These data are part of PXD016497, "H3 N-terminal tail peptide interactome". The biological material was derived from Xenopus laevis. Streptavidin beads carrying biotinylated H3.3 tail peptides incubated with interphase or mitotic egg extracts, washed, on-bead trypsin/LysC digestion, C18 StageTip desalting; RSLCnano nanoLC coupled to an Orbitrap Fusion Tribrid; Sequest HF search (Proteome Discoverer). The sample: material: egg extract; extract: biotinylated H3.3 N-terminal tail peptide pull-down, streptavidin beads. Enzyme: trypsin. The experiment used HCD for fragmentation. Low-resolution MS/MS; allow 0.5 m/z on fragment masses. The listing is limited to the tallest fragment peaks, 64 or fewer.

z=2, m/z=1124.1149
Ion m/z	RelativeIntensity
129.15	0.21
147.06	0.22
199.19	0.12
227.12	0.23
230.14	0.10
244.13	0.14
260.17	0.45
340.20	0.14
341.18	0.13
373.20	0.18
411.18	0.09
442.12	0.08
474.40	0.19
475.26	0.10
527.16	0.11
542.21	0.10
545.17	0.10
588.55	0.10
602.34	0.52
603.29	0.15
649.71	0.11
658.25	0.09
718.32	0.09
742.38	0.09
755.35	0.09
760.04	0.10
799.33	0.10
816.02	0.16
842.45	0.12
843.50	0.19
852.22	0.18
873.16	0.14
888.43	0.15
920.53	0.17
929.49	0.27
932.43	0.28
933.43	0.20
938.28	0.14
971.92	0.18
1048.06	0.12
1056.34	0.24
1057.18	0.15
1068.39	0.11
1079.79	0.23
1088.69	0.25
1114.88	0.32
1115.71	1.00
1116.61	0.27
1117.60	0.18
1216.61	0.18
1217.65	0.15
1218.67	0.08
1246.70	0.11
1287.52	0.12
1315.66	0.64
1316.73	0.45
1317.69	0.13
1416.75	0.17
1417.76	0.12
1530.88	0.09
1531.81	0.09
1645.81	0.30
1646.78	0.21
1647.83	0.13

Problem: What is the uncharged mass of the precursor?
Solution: From (m/z − 1.00728) × 2 we get 2246.215 Da.

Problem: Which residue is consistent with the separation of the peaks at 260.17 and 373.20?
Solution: Taking the difference yields 113.03, in agreement with leucine or isoleucine (L/I), residue mass 113.08.

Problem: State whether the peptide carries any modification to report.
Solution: No modification to report.

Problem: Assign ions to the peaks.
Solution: 147.06: y1 +K, 260.17: y2 +L, 373.20: y3 +I, 474.40: y4 +T, 602.34: y6 +GA, 932.43: y9 +TND, 227.12: b2 +IL, 340.20: b3 +L, 842.45: b8, 929.49: b9 +S, 1216.61: b12 +SVT, 1315.66: b13 +V, 1416.75: b14 +T, 1530.88: b15 +N, 1645.81: b16 +D, 129.15: y1-18, 199.19: a2, 1114.88: precursor-18^2+, 603.29: y6 isotope, 933.43: y9 isotope, 1217.65: b12 isotope, 1316.73: b13 isotope, 1417.76: b14 isotope, 1531.81: b15 isotope, 1646.78: b16 isotope

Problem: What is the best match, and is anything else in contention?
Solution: ILLSSGRDSSVTVTNDGATILK
Match confidence: near certain
Competing matches: n/a

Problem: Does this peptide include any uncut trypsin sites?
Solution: 1; cleavage was missed after R7.

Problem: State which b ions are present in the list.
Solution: b2, b3, b8, b9, b12, b13, b14, b15 and b16.

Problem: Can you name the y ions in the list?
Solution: y1, y2, y3, y4, y6 and y9.